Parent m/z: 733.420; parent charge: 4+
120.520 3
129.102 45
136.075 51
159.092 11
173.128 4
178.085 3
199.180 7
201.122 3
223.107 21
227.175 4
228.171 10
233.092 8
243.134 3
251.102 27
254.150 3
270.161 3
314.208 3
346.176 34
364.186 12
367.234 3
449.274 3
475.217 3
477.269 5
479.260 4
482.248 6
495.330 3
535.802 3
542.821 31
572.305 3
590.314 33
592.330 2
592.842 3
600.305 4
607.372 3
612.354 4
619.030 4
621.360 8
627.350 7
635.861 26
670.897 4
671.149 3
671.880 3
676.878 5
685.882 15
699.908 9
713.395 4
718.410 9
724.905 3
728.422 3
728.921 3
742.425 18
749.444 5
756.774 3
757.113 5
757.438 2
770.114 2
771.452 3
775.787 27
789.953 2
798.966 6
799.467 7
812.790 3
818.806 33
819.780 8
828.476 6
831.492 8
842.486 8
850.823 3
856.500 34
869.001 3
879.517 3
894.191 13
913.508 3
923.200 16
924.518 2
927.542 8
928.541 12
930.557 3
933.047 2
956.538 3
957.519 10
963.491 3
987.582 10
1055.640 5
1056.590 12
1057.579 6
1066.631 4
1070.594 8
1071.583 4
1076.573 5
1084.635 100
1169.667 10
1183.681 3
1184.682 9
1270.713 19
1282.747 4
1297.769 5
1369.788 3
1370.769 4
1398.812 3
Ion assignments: 129.102 is y1-H2O | 136.075 is Imm-Y | 173.128 is int. SI-CO | 199.180 is int. IL-CO | 201.122 is int. SI | 223.107 is a2 | 227.175 is int. IL | 228.171 is int. VK | 233.092 is b2-H2O | 243.134 is int. LE | 251.102 is b2 | 254.150 is int. PGV | 314.208 is int. SIL | 346.176 is b3-H2O | 364.186 is b3 | 367.234 is int. PGVI | 449.274 is a4 | 477.269 is b4 | 482.248 is b9(2+) | 495.330 is int. PGVIK | 542.821 is y11(2+) | 572.305 is y6-H2O | 590.314 is y6 | 619.030 is y17(3+) | 627.350 is y12-NH3(2+) | 635.861 is y12(2+) | 670.897 is y25(4+) | 671.149 is y25(4+) M+1 | 699.908 is y13(2+) | 718.410 is y7 | 728.921 is parent-H2O(4+) | 749.444 is y14(2+) | 756.774 is y21(3+) | 757.113 is y21(3+) M+1 | 771.452 is int. PFIVKW | 775.787 is y22(3+) | 818.806 is y23(3+) | 831.492 is y8 | 856.500 is y24(3+) | 879.517 is y16(2+) | 894.191 is y25(3+) | 923.200 is y26(3+) | 930.557 is y9 | 963.491 is b9 | 987.582 is y10 | 1066.631 is y11-H2O | 1076.573 is b10 | 1084.635 is y11 | 1270.713 is y12 | 1398.812 is y13
Interpretation: YSILEGGSRIPFIVKWPGVIKPGTTSK (confidence 0.99)
Mods: none; Monoisotopic mass: 2929.6429 Da; Explained intensity: 72%; Cleavages seen: 18 of 26; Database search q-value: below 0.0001; Protein's organism: Akkermansia muciniphila; Neutral mass: 2929.651 Da; Order not fixed by the main ion series: G7-R9, F12-I13, P22-K27

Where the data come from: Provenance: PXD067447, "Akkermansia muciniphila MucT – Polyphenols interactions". Species of origin: Akkermansia muciniphila ATCC BAA-835. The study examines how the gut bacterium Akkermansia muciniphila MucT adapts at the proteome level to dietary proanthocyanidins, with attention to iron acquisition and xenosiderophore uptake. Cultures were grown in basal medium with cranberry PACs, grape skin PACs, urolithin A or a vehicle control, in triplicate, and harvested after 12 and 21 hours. Recorded for this sample: strain: MucT (ATCC BAA-835); material: cells; medium: basal medium; treatment: vehicle control; time: 21 h. The peptides result from digestion with trypsin. Which instrument and fragmentation? Orbitrap Exploris 480 and HCD.